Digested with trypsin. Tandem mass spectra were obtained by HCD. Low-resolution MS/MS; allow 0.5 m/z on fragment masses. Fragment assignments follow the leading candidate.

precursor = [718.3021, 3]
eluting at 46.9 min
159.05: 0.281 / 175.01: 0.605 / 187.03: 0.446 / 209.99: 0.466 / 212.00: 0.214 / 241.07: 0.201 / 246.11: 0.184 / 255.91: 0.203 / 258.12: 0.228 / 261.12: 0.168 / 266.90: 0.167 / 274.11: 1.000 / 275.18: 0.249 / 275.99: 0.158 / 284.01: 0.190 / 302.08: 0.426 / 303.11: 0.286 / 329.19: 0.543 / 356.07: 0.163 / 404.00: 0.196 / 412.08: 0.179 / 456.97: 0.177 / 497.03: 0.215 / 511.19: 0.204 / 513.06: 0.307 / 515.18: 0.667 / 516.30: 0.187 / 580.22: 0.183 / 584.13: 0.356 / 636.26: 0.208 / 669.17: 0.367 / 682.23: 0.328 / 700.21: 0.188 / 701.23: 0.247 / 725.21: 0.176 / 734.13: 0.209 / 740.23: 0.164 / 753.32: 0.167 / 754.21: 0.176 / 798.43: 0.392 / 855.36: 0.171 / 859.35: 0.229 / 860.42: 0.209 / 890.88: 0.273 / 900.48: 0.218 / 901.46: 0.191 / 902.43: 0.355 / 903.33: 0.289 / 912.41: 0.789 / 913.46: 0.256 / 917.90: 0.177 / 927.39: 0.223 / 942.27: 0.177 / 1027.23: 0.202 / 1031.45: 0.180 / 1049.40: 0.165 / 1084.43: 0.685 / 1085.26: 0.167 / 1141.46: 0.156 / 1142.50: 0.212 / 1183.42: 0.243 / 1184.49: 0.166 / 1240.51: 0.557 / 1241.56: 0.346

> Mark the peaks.
175.01 [y1 +R]; 329.19 [y3 +PG]; 515.18 [y4 +W]; 258.12 [y4++]; 798.43 [y7 +PGE]; 855.36 [y8 +G]; 912.41 [y9 +G]; 1027.23 [y10 +D]; 1084.43 [y11 +G]; 1183.42 [y12 +V]; 1240.51 [y13 +G]; 890.88 [y18++]; 302.08 [b2 +DW]; 284.01 [b2-H2O]; 412.08 [b4-H2O]; 669.17 [b14-H2O++]; 274.11 [a2]; 942.27 [a9]; 456.97 [y9++ or b8++]; 701.23 [y6 or b6-H2O]; 159.05 [imm W]; 516.30 [y4 isotope]; 913.46 [y9 isotope]; 1085.26 [y11 isotope]; 1184.49 [y12 isotope]; 1241.56 [y13 isotope]

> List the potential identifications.
1. DWAGEC[Carbamidomethyl]GHGVGDGGPGEWPGR 99%

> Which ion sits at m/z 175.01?
m/z 175.01 is y1: the last residue (R), charge 1+.